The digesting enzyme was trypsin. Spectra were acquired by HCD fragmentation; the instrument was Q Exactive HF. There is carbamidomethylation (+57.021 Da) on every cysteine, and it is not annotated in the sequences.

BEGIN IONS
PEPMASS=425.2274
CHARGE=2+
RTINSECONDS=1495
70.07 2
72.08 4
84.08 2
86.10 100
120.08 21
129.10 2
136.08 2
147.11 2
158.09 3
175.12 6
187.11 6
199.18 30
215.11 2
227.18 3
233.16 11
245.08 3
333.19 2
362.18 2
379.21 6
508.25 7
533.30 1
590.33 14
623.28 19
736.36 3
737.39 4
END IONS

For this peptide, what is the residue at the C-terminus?
R = arginine.

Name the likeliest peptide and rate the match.
LIDEFGR [99%]

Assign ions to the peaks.
imm(L/I): 86.10
imm(F): 120.08
y1-NH3: 158.09
y1: 175.12
a2: 199.18
y2-NH3: 215.11
b2: 227.18
internal DE: 245.08
y3-NH3: 362.18
y3: 379.21
y4: 508.25
y5: 623.28
y6: 736.36

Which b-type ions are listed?
b2.